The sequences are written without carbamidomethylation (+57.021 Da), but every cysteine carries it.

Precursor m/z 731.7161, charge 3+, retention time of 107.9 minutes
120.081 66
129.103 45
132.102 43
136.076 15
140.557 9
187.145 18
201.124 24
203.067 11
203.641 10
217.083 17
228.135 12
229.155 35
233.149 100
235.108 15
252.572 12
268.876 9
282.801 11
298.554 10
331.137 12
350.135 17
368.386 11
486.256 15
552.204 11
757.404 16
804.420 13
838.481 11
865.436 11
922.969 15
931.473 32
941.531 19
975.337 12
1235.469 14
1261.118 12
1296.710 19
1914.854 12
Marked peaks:
132.102: y1
233.149: y2
486.256: b4
941.531: b8
1296.710: b11
931.473: b16^2
865.436: b15-NH3^2
217.083: a2
201.124: int(VT)
203.067: int(SD)
228.135: int(NL)
235.108: int(FS)
350.135: int(FSD)
120.081: Imm-F
Peptide: DEKLKDIVNLQSEFSDVTL [90%]
Modifications: none
Chemical formula: C96H157N23O35
Monoisotopic mass: 2192.1212 Da
Mass error: +2.4 ppm
Matched intensity: 56%
Backbone bonds with an ion: 6 of 18
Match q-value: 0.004
Source protein: Kinesin-like protein KIF20B isoform X1 (LOC113499871, A0A7E5W7P1)
Residues: 1362-1380
Taxon: Trichoplusia ni
Neutral mass: 2192.126 Da
Order not fixed by the main ion series: D1-L4, K5-V8, N9-Q11, S12-D16

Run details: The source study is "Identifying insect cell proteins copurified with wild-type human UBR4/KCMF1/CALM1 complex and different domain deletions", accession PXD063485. Sampled organism(s): Trichoplusia ni. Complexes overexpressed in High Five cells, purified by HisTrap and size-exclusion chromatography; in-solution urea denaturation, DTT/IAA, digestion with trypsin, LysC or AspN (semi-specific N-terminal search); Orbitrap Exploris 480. The sample was digested using Asp-N. Spectra from Orbitrap Exploris 480, fragmentation method HCD.